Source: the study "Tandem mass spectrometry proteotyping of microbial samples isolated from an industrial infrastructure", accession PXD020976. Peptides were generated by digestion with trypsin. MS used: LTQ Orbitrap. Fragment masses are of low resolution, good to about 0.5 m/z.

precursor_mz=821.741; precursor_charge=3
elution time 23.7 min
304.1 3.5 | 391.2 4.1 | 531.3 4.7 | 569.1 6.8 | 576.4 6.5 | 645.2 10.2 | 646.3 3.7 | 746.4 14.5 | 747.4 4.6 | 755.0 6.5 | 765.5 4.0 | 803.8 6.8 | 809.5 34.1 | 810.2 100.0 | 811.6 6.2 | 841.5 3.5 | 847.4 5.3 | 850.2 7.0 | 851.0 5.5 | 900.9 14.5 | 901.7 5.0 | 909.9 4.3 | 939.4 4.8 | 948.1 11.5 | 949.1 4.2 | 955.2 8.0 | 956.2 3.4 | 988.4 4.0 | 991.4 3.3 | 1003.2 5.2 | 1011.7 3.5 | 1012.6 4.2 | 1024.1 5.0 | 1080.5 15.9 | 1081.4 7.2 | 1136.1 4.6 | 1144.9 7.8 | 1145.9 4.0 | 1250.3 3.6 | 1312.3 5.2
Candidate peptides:
* ITLLQN[Deamidated]GTIDLEC[Carbamidomethyl]GSTTNNLER [likely]
Neutral mass: 2462.201 Da
Peak labels: 304.1 y2, 531.3 y4, 576.4 y10^2+, 645.2 y5, 646.3 y5 isotope, 746.4 y6, 747.4 y6 isotope, 755.0 y13^2+, 765.5 b14^2+, 811.6 y14^2+, 847.4 y7, 900.9 b17-H2O^2+, 909.9 b17^2+, 948.1 y17^2+, 955.2 b9, 956.2 b9 isotope, 991.4 y9, 1024.1 b19^2+, 1080.5 b20^2+, 1136.1 b21-H2O^2+, 1144.9 b21^2+